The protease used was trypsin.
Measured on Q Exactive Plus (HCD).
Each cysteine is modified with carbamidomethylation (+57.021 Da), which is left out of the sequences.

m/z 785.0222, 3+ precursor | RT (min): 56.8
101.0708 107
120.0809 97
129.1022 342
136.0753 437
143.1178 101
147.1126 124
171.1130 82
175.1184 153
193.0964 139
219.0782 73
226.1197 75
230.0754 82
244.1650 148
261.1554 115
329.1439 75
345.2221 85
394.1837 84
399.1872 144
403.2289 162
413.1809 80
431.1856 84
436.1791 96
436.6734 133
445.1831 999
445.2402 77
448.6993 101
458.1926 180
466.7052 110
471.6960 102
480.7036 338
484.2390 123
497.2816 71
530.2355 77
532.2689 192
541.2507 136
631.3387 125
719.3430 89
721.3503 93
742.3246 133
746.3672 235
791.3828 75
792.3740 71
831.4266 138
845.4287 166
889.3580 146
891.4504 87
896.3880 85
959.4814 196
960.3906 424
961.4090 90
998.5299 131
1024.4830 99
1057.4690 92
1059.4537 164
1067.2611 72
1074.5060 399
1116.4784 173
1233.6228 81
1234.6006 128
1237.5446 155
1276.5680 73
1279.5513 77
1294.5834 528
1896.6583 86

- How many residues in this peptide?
  A total of 23 residues.

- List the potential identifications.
  AGGHAFSNM(+15.99)AVGYN(+0.98)NVDVEAANK
ID confidence: 0.90
Lower-ranked matches: AGGHAFSNM(+15.99)AVGYNN(+0.98)VDVEAANK (prob. 0.05)
Localization is not certain.

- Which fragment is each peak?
  147.1126 = y1, 261.1554 = y2, 403.2289 = y4, 532.2689 = y5, 631.3387 = y6, 746.3672 = y7, 845.4287 = y8, 959.4814 = y9, 1074.5060 = y10, 1294.5834 = y12, 394.1837 = b5, 541.2507 = b6, 742.3246 = b8, 889.3580 = b9, 445.1831 = b9++, 960.3906 = b10, 480.7036 = b10++, 1059.4537 = b11, 530.2355 = b11++, 1116.4784 = b12, 1279.5513 = b13, 129.1022 = y1-H2O, 1057.4690 = y10-NH3, 1276.5680 = y12-H2O, 436.1791 = b9-H2O++, 436.6734 = b9-NH3++, 471.6960 = b10-H2O++, 101.0708 = a2, 143.1178 = internal AV-CO, 171.1130 = internal AV, 219.0782 = internal M(+15.99)A, 230.0754 = internal N(+0.98)N, 329.1439 = internal N(+0.98)NV, 120.0809 = F immonium, 136.0753 = Y immonium

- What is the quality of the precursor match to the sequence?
  The calculated value is m/z 785.0220, and the resulting error is +0.3 ppm.

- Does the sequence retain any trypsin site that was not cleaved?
  Missed cleavages: none.

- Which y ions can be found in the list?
  y1, y2, y4, y5, y6, y7, y8, y9, y10 and y12.

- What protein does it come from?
  glycerate dehydrogenase (AXG93_3384s1960, A0A176WGK2), residues 84 to 106.